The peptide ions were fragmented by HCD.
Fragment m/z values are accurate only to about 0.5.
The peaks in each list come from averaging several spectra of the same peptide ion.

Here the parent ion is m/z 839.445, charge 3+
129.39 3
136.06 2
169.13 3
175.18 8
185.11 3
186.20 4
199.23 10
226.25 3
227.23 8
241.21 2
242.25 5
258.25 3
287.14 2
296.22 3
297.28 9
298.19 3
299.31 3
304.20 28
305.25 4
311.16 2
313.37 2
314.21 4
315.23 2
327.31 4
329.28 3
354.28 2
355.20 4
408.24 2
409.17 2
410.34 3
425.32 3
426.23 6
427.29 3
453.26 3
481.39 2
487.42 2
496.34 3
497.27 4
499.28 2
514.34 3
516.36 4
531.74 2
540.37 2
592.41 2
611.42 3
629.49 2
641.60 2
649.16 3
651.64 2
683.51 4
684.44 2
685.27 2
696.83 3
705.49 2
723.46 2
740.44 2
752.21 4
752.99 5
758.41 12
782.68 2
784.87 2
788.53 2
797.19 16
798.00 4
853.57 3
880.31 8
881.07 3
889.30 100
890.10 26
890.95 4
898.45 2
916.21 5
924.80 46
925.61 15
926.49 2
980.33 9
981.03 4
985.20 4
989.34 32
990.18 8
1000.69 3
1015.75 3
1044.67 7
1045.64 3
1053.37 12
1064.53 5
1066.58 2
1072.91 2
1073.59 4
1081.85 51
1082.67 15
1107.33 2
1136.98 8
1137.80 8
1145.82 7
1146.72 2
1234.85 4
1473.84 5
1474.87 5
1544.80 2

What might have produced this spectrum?
LLQGQEAPSPQAGIVLNQRPDER
Probability: 99%
Close rivals: none found

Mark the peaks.
y1: 175.18
a2: 199.23
b2: 227.23
y2-NH3: 287.14
y2: 304.20
a3: 327.31
b3: 355.20
y4: 516.36
b5: 540.37
b7-NH3: 723.46
b7: 740.44
y14^2: 797.19
y16^2: 889.30
y17^2: 924.80
y18-H2O^2: 980.33
y18^2: 989.34
y19^2: 1053.37
y20^2: 1081.85
b21^2: 1107.33
y21^2: 1145.82

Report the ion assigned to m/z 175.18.
The peak at m/z 175.18 is y1: the last residue (R), charge 1+.